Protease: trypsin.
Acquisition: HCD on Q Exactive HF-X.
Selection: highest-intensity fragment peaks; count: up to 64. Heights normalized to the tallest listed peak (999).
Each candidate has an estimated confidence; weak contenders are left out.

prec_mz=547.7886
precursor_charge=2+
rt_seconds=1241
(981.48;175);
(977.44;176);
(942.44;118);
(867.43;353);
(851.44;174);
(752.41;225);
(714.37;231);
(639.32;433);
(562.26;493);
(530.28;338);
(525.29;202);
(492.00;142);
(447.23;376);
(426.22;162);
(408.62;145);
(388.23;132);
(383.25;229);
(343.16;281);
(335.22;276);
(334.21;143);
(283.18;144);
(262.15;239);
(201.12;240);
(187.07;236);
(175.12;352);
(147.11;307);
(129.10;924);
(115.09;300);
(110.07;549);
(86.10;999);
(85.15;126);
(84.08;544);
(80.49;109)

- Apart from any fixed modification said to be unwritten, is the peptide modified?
  None to report.

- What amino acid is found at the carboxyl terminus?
  Arginine (R).

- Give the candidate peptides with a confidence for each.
  INDINHNVR
Assignment confidence: 99%
Competing matches: none

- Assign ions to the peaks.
  L/I immonium 86.10 | H immonium 110.07 | y1 175.12 | b3 343.16 | y3 388.23 | y4 525.29 | y5 639.32 | y6 752.41 | y7 867.43 | y8 981.48

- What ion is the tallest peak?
  m/z 86.10 is assigned as L/I immonium, that is, the immonium ion of leucine or isoleucine.

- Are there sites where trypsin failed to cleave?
  The peptide contains none.

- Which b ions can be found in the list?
  b3.

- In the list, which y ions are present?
  y1, y3, y4, y5, y6, y7 and y8.